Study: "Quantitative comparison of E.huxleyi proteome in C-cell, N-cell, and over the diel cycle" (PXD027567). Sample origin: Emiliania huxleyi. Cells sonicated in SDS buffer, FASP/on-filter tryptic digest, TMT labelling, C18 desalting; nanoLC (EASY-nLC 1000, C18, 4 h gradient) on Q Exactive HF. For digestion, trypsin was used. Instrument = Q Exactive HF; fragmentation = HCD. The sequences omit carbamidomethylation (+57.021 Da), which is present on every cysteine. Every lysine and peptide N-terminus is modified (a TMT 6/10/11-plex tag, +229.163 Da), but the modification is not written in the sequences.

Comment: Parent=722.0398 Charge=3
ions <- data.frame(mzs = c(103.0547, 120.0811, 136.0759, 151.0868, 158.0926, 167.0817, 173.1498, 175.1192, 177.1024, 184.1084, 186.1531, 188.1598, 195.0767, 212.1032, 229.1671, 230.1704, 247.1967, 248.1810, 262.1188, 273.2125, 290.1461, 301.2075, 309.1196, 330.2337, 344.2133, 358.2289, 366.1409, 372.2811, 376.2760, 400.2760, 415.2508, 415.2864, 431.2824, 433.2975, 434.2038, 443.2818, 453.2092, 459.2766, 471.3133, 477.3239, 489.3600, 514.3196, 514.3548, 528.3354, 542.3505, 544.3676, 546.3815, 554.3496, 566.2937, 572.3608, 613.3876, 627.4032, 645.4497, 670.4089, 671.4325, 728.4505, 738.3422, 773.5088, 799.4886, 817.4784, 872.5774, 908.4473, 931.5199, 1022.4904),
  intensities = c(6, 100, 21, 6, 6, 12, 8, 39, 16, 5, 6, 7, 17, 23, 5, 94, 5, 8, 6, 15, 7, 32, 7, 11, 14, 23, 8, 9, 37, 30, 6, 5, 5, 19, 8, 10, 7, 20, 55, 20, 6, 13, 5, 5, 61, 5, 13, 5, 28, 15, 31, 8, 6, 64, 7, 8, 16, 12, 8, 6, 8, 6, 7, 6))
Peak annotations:
- 175.1192: y1 +R
- 290.1461: y2 +D
- 453.2092: y3 +Y
- 566.2937: y4 +L
- 738.3422: y6 +GD
- 908.4473: y8 +GL
- 1022.4904: y9 +N
- 301.2075: b1 +A
- 400.2760: b2 +V
- 471.3133: b3 +A
- 542.3505: b4 +A
- 613.3876: b5 +A
- 670.4089: b6 +G
- 817.4784: b7 +F
- 931.5199: b8 +N
- 158.0926: y1-17
- 273.2125: a1
- 372.2811: a2
- 514.3548: a4
- 184.1084: internal-NP-28
- 212.1032: internal-NP
- 262.1188: internal-FN
- 120.0811: immonium F
- 136.0759: immonium Y
- 230.1704: tag ion
Candidate: AVAAAGFNPNNGLGDLYDR
P(correct): 0.99
Modified residues: only the fixed ones
Calculated monoisotopic mass: 2163.0912 Da
Precursor error: +3.0 ppm
Share of listed intensity explained: 62%
Backbone bonds with an ion: 15 of 18
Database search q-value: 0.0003
Order not fixed by the main ion series: P9-N10, G12-L13, G14-D15